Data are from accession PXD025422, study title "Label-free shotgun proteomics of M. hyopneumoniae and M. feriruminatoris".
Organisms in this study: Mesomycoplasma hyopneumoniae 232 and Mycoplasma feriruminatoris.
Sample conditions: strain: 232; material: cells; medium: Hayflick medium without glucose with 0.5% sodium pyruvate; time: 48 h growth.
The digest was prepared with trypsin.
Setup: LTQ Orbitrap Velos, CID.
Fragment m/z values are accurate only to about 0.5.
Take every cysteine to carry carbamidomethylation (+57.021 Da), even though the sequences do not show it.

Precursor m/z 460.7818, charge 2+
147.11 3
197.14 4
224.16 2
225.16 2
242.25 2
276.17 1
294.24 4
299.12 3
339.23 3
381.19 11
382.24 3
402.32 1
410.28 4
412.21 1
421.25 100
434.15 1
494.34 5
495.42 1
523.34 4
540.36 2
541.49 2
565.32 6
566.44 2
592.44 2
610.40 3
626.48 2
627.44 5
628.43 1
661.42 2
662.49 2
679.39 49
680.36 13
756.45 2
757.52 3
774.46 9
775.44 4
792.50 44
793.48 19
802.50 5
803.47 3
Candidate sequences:
#1 KLNAISFK (prob. 99%)
Error: -0.1 ppm; Backbone bonds with an ion: 7 of 7; Measured neutral mass: 919.549 Da
Interpreted peaks: y1 = 147.11; b2-H2O = 224.16; b2 = 242.25; y2 = 294.24; b3-NH3 = 339.23; y3 = 381.19; y3 13C = 382.24; b4-NH3 = 410.28; y4 = 494.34; y4 13C = 495.42; b5-NH3 = 523.34; b5 = 540.36; y5 = 565.32; y5 13C = 566.44; b6-NH3 = 610.40; b6 = 627.44; b6 13C = 628.43; y6 = 679.39; y6 13C = 680.36; b7-H2O = 756.45; b7-NH3 = 757.52; b7 = 774.46; y7 = 792.50; y7 13C = 793.48